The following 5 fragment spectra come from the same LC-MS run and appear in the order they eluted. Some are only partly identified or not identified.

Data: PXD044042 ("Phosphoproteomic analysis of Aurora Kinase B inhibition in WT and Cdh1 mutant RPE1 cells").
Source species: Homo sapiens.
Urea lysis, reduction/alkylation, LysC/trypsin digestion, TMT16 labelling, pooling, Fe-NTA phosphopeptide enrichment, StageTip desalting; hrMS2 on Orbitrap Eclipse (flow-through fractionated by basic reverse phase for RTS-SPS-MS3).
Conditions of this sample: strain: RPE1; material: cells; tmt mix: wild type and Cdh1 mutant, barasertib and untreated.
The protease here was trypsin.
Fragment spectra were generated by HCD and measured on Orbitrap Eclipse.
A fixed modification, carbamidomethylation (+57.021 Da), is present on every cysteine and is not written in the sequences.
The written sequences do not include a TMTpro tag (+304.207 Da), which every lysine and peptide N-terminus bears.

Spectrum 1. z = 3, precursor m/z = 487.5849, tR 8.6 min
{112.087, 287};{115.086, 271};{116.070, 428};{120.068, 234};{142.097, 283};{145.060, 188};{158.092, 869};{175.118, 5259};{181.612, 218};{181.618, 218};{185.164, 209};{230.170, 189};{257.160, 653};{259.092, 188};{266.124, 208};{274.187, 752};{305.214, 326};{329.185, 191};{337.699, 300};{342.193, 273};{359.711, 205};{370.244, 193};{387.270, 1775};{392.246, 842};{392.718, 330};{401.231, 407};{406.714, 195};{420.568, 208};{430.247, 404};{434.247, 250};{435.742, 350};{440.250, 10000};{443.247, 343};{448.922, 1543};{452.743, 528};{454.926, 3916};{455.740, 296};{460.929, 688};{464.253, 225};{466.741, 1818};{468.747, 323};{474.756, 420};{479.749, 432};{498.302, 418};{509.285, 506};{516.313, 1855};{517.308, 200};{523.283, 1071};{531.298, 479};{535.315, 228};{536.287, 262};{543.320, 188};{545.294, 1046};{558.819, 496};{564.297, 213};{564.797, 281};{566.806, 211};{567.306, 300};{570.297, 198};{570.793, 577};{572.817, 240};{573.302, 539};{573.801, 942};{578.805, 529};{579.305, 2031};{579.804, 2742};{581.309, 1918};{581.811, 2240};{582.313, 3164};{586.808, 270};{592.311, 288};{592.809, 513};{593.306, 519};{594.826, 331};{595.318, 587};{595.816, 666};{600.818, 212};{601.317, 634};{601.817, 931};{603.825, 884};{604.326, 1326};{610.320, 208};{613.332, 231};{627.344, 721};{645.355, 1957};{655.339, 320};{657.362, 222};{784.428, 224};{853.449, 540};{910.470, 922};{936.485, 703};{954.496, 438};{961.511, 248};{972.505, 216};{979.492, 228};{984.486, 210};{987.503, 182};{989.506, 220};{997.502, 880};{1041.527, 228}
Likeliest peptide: STS(+79.97)REELVR [0.85] or ST(+79.97)SREELVR [0.05]
Marked peaks (first sequence):
mz,ion
112.087,imm R-NH3
158.092,y1-NH3
175.118,y1
257.160,y2-NH3
274.187,y2
305.214,whole tag
359.711,b4-H3PO4^2+
370.244,y3-NH3
387.270,y3
392.246,b1
392.718,y6-NH3^2+
401.231,y6^2+
435.742,y7-H3PO4^2+
454.926,precursor-H3PO4^3+
498.302,y4-H2O
516.313,y4
545.294,b7-H3PO4^2+
594.826,b8-H3PO4^2+
627.344,y5-H2O
645.355,y5
784.428,y6-NH3

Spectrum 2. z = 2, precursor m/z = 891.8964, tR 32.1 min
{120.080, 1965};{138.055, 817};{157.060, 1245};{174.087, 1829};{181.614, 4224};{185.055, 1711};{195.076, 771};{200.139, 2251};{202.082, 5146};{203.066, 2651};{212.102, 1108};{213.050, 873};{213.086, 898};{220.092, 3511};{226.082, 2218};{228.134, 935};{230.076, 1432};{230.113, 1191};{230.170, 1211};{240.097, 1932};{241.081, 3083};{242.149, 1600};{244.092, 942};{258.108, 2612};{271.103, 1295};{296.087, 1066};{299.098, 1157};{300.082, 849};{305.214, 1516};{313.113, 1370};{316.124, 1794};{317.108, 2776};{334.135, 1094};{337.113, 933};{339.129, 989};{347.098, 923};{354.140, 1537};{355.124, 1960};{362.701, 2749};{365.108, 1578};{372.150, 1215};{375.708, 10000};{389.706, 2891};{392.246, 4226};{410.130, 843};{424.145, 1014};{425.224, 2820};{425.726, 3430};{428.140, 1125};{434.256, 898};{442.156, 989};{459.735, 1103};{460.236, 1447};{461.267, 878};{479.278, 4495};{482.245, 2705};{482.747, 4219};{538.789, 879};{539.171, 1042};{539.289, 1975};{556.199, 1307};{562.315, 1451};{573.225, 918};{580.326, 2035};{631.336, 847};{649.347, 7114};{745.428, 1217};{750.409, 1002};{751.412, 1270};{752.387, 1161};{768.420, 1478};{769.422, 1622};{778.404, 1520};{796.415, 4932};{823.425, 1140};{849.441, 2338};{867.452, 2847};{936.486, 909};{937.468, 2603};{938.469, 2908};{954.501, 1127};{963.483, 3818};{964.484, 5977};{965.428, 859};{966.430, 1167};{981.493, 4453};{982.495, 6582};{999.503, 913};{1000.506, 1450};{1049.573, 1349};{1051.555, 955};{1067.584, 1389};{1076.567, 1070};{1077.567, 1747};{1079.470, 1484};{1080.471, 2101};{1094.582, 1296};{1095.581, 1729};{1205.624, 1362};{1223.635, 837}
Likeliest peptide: SSTS(+79.97)FANIQENSN [0.98]
Marked peaks:
mz,ion
120.080,imm F
202.082,y2-H2O
203.066,y2-NH3
220.092,y2
305.214,whole tag
316.124,y3-H2O
317.108,y3-NH3
334.135,y3
354.140,QEN-H2O internal
372.150,QEN internal
392.246,b1
461.267,b2-H2O
479.278,b2
562.315,b3-H2O
573.225,y5-H2O
580.326,b3
649.347,b4-H3PO4
796.415,b5-H3PO4
867.452,b6-H3PO4
965.428,b6
981.493,b7-H3PO4
1079.470,b7
1094.582,b8-H3PO4
1095.581,b8-H3PO4 isotope

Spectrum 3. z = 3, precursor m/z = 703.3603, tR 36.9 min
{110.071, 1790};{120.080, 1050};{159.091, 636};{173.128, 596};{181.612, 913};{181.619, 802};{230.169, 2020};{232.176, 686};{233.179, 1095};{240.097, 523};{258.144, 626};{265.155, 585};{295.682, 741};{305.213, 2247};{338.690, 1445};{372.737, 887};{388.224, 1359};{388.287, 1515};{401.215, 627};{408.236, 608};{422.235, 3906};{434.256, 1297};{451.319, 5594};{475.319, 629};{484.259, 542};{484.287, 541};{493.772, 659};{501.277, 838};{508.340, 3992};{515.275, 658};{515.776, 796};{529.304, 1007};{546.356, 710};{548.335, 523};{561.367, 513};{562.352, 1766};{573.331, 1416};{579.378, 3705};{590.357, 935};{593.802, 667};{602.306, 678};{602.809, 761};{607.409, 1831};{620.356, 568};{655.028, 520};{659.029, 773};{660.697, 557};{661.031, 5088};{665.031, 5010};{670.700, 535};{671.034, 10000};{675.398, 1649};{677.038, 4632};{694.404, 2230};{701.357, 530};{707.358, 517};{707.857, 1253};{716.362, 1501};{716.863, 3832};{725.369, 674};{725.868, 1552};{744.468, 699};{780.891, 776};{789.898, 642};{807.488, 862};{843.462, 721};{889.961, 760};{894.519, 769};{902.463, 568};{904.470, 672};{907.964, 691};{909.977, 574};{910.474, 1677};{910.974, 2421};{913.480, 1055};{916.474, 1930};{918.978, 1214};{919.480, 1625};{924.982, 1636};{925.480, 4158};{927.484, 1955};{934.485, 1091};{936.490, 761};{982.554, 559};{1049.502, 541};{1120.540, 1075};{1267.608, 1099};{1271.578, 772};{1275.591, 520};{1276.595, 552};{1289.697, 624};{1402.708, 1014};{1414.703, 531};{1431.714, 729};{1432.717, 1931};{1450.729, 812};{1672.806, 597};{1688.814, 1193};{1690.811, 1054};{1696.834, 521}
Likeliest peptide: ERPSS(+79.97)WSSLDQK [0.60] or ERPS(+79.97)SWSSLDQK [0.35]
Marked peaks (first sequence):
mz,ion
159.091,imm W
295.682,b2^2+
305.213,whole tag
422.235,b5-H3PO4^2+
434.256,b1
451.319,y1
515.275,b6-H3PO4^2+
515.776,b6-H3PO4^2+ isotope
561.367,y2-H2O
562.352,y2-NH3
573.331,b2-NH3
579.378,y2
590.357,b2
602.306,b8-H3PO4^2+
602.809,b8-H3PO4^2+ isotope
670.700,precursor-H3PO4^3+
694.404,y3
716.362,b10-H3PO4^2+
807.488,y4
843.462,b5-H3PO4
894.519,y5
1431.714,b10-H3PO4

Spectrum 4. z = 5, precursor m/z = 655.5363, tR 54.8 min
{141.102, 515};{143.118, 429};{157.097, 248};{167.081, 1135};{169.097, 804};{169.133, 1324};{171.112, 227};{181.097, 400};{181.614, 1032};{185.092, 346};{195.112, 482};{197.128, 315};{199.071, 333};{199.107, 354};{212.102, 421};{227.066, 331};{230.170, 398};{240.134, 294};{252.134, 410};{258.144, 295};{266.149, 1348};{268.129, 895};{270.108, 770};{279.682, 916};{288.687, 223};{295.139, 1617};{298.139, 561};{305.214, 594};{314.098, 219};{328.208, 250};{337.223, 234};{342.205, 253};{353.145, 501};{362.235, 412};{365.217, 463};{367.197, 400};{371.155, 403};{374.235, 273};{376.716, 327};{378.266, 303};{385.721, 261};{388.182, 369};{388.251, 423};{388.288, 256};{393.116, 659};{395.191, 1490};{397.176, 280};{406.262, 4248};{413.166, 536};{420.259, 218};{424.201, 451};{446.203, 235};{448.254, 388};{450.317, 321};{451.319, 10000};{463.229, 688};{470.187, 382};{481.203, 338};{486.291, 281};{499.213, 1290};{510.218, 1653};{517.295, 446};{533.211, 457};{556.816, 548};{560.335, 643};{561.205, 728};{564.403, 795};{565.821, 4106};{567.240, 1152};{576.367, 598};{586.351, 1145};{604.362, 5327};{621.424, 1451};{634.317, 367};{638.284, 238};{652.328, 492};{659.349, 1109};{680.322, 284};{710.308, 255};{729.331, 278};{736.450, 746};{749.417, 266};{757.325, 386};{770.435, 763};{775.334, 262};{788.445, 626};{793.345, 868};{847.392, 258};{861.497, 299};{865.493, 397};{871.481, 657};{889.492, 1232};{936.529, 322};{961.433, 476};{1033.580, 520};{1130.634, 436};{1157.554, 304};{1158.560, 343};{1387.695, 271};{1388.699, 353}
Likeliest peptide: TPTPSTPGDTQPNT(+79.97)PAPVPPAEDGIK [0.90] or TPTPSTPGDT(+79.97)QPNTPAPVPPAEDGIK [0.05]
Marked peaks (first sequence):
mz,ion
141.102,PA-CO internal
143.118,GI-CO internal
157.097,PS-CO internal
167.081,PS-H2O internal
169.097,PA internal
169.133,PV-CO internal
171.112,GI internal
181.097,PT-H2O internal
185.092,PS internal
195.112,PP internal
197.128,PV internal
199.107,PT internal
212.102,PN internal
266.149,PAP internal
270.108,PGD internal
298.139,PAE internal
305.214,whole tag
365.217,PAPV internal
371.155,TPGD internal
378.266,a1
393.116,PNT(+79.97) internal
395.191,PPAE internal
406.262,b1
413.166,PAED internal
451.319,y1
470.187,PAEDG internal
499.213,PGDTQ internal
510.218,PPAED internal
517.295,y7^2+
556.816,y8-H2O^2+
561.205,PNT(+79.97)PA internal
564.403,y2
565.821,y8^2+
567.240,PPAEDG internal
576.367,a3
586.351,b3-H2O
604.362,b3
621.424,y3
736.450,y4
770.435,b5-H2O
788.445,b5
861.497,a6
865.493,y5
871.481,b6-H2O
889.492,b6
936.529,y6
1033.580,y7
1130.634,y8
1387.695,b11
1388.699,b11 isotope

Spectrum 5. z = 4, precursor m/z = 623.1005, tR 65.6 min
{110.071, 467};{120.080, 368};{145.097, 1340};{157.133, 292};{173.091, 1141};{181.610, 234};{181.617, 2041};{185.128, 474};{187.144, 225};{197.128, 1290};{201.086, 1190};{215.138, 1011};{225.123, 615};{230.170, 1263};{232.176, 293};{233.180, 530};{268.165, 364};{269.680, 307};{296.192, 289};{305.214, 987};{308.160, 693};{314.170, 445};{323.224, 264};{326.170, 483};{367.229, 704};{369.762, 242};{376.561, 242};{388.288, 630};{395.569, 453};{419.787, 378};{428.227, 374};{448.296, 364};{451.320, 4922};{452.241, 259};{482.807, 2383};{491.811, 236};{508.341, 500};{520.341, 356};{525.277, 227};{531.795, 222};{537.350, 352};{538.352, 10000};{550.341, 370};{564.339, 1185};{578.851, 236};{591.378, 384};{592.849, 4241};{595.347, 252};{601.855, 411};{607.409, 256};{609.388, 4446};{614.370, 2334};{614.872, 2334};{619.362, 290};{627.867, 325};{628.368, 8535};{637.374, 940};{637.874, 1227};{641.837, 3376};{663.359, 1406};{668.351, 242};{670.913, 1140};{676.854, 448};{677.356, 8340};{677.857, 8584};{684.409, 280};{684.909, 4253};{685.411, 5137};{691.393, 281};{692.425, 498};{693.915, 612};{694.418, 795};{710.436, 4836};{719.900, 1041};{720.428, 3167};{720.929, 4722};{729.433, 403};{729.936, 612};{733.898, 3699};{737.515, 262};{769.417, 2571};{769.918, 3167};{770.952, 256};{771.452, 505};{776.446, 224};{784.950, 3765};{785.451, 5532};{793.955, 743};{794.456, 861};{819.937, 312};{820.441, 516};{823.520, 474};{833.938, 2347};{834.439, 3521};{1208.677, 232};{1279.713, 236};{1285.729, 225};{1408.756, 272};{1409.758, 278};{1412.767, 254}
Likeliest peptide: KTGS(+79.97)YGALAEITASK [0.95]
Marked peaks:
mz,ion
145.097,TA-CO internal
157.133,AL-CO internal
173.091,TA internal
185.128,AL internal
187.144,IT-CO internal
197.128,IT-H2O internal
201.086,AE internal
215.138,IT internal
269.680,y2^2+
296.192,y3-H2O^2+
305.214,whole tag
314.170,LAE internal
419.787,b2^2+
448.296,b3^2+
451.320,y1
482.807,b4-H3PO4^2+
520.341,y2-H2O
531.795,b4^2+
538.352,y2
564.339,b5-H3PO4^2+
591.378,y3-H2O
592.849,b6-H3PO4^2+
609.388,y3
628.368,b7-H3PO4^2+
641.837,b6^2+
668.351,b7-H2O^2+
677.356,b7^2+
677.857,b7^2+ isotope
684.909,b8-H3PO4^2+
685.411,b8-H3PO4^2+ isotope
692.425,y4-H2O
710.436,y4
720.428,b9-H3PO4^2+
720.929,b9-H3PO4^2+ isotope
733.898,b8^2+
737.515,b1
769.417,b9^2+
769.918,b9^2+ isotope
784.950,b10-H3PO4^2+
785.451,b10-H3PO4^2+ isotope
823.520,y5
833.938,b10^2+
834.439,b10^2+ isotope